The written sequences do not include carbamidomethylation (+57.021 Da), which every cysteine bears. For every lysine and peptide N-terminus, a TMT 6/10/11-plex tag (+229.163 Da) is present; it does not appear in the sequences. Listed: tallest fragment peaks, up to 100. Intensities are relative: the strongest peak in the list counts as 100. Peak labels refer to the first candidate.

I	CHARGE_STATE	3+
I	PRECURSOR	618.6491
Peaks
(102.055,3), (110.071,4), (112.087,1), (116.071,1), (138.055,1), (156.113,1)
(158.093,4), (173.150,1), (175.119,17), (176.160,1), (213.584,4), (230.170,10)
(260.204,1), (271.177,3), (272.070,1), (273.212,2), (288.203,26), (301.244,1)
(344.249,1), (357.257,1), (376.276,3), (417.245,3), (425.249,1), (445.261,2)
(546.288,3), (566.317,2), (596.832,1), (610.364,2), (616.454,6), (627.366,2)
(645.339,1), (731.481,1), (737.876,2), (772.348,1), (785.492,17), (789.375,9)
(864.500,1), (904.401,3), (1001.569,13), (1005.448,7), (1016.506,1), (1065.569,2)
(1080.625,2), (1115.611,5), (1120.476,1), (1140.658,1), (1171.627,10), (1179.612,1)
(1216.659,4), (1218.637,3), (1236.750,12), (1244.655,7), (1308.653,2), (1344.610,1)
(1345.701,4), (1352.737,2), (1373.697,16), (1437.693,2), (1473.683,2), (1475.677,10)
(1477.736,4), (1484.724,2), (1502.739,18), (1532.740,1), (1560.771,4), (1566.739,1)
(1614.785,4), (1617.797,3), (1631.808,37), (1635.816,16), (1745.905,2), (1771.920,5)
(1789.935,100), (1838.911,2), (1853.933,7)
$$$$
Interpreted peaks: immonium E = 102.055; immonium R-NH3 = 112.087; y1-NH3 = 158.093; y1 = 175.119; intact tag = 230.170; y2-NH3 = 271.177; y2 = 288.203; y3 = 417.245; b3^2 = 425.249; y4 = 546.288; y6-NH3 = 772.348; b3-CH4SO = 785.492; y6 = 789.375; y7 = 904.401; b5-CH4SO = 1001.569; y8 = 1005.448; b5 = 1065.569; b6-CH4SO = 1115.611; y9 = 1120.476; b6 = 1179.612; b7-CH4SO = 1244.655; b7 = 1308.653; b8-CH4SO = 1373.697; b8 = 1437.693; y10 = 1477.736; b9-CH4SO = 1502.739; b9 = 1566.739; p = 1853.933
Top candidate: M[+15.9949]KDTDNEEEIR (prob. 99%)
Theoretical neutral mass: 1852.9242 Da | Precursor error: +0.7 ppm | Bond coverage: 10 of 10 | Protein: Calmodulin-like protein 3 (CALML3, P27482) | Residues: 77-87 | Species: Homo sapiens | Precursor neutral mass: 1852.925 Da | Stretches of unproven order: none

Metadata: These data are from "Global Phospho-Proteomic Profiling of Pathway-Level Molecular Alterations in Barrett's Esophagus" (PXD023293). The sample derives from Homo sapiens. Conditions of this sample: material: esophageal biopsy; multiplexed: Barrett's esophagus, paired adjacent normal and non-Barrett's control biopsies. The sample was digested using trypsin. Note that the instrument was Q Exactive HF-X. The peak lists were processed by MaxQuant, which moves fragments of known charge to their 1+ m/z.